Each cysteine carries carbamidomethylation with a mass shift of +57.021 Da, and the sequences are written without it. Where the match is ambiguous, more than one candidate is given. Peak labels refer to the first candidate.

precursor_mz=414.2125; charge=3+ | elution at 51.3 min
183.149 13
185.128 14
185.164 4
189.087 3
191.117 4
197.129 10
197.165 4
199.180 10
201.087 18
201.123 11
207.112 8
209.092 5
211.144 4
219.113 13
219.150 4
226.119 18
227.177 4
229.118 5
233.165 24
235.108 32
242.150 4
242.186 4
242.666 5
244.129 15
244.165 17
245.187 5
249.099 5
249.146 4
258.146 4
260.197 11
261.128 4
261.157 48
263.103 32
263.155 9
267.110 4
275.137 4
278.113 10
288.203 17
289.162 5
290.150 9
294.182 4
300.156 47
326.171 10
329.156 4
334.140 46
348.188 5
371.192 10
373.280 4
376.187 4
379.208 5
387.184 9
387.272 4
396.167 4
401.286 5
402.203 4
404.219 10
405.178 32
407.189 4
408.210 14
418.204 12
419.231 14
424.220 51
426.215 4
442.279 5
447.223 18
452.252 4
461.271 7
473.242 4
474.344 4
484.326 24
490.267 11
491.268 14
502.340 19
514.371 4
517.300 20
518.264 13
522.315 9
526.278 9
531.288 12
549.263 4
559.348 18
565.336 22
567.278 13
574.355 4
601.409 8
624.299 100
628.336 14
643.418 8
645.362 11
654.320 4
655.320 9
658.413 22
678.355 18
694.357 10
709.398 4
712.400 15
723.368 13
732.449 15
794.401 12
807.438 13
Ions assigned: 185.128 [b2]; 244.129 [y2-17]; 261.157 [y2]; 275.137 [y4-18^2]; 300.156 [b3]; 334.140 [internal-DFA]; 371.192 [internal-AVGE(+14.02)]; 376.187 [internal-LDF]; 407.189 [y3-17]; 408.210 [precursor-18^3]; 419.231 [a4]; 424.220 [y3]; 447.223 [b4]; 490.267 [a5]; 518.264 [b5]; 549.263 [y4-18]; 567.278 [y4]; 624.299 [y5]; 723.368 [y6]; 794.401 [y7]
Match: ALDFAVGE(+14.02)YNK
Match confidence: probable, 90%
Next best: none
PTMs: methylation on E8; Chemical formula: C57H85N13O18; Calculated mass: 1239.6136 Da; Precursor error: +1.7 ppm; Share of listed intensity explained: 37%; Bonds covered: 8 of 10; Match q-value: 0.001; Source protein: Cystatin-C (CST3, P01034); Species: Homo sapiens; Measured neutral mass: 1239.616 Da

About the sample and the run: The sample under study is from Homo sapiens. Experimental condition: health: colorectal cancer. Digestion: trypsin. The mass spectrometer used was Q Exactive, with HCD as the fragmentation method.